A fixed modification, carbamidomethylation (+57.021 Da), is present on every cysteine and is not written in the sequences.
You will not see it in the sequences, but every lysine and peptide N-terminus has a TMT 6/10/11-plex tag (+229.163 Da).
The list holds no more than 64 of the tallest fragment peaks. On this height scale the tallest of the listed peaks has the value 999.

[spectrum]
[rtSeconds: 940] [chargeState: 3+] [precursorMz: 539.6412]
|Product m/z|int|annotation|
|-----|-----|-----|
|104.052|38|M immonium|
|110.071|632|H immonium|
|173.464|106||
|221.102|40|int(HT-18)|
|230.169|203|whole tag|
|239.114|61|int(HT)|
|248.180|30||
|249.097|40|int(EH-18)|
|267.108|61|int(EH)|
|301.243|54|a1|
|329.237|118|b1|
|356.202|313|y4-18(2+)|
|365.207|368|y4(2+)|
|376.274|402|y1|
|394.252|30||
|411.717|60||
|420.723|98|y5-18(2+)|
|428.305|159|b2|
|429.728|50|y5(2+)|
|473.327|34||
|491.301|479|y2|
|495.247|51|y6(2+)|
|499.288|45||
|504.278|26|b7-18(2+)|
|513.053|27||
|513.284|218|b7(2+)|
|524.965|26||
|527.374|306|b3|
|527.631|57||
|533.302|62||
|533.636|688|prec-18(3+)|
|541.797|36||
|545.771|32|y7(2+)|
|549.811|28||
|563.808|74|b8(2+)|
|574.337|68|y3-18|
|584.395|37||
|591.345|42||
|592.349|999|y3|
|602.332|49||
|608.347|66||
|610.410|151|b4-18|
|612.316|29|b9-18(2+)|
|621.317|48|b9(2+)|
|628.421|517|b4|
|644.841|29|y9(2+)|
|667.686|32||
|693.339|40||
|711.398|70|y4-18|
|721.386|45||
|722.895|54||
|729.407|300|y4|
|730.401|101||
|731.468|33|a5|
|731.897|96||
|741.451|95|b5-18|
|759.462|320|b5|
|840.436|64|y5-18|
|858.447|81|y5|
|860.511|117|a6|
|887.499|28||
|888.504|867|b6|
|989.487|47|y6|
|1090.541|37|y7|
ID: VVVTMEHTDK, probability 99%
Formula: C65[13C]8H123N15[15N]2O21S
Calculated monoisotopic mass: 1615.9009 Da
Bonds covered: 9 of 9
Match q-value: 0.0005
Source protein: Succinyl-CoA:3-ketoacid-coenzyme A transferase (CTHT_0017510, G0S2K1)
Species: Chaetomium thermophilum
Neutral mass: 1615.902 Da
Residues the ladder does not order: none

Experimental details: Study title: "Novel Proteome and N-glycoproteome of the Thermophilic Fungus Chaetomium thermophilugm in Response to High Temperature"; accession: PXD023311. The sample was taken from Thermochaetoides thermophila. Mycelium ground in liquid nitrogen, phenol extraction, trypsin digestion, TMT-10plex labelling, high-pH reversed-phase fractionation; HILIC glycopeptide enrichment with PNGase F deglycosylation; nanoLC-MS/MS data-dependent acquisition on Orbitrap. Experimental condition: strain: CGMCC 3.17990; material: mycelium; medium: CCM medium; time: 3 days growth; temperature: 30, 50 and 55 °C mixed in one TMT set; fraction: 16. Digestion was done with trypsin. The fragmentation method was HCD, and the measurements were made on Q Exactive Plus.